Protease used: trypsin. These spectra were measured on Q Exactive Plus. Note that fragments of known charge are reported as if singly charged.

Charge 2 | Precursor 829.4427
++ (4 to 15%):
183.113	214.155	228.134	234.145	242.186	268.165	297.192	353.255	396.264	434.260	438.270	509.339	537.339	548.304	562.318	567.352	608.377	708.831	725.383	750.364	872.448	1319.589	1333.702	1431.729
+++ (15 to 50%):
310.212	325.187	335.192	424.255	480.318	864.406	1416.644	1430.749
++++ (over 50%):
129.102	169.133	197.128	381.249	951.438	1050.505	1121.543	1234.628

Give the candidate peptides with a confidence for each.
#1 AGVPVIAVSNSDNVTSK - almost certain

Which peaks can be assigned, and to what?
y1-H2O+	129.102
internal VP-CO	169.133
internal VP	197.128
b3+	228.134
y2+	234.145
a4+	297.192
internal PVI	310.212
b4+	325.187
y3+	335.192
internal PVIA	381.249
a5+	396.264
b5+	424.255
y4+	434.260
internal PVIAV	480.318
b6+	537.339
y5+	548.304
internal PVIAVS	567.352
b7+	608.377
y7+	750.364
y8+	864.406
y9+	951.438
y10+	1050.505
y11+	1121.543
y12+	1234.628
y13+	1333.702
y14+	1430.749

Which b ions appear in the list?
b3, b4, b5, b6 and b7.

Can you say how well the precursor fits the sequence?
The mass error is +1.6 ppm, as the calculated m/z is 829.4414.

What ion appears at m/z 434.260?
m/z 434.260 corresponds to y4+, i.e. the last 4 residues (VTSK), charge 1+.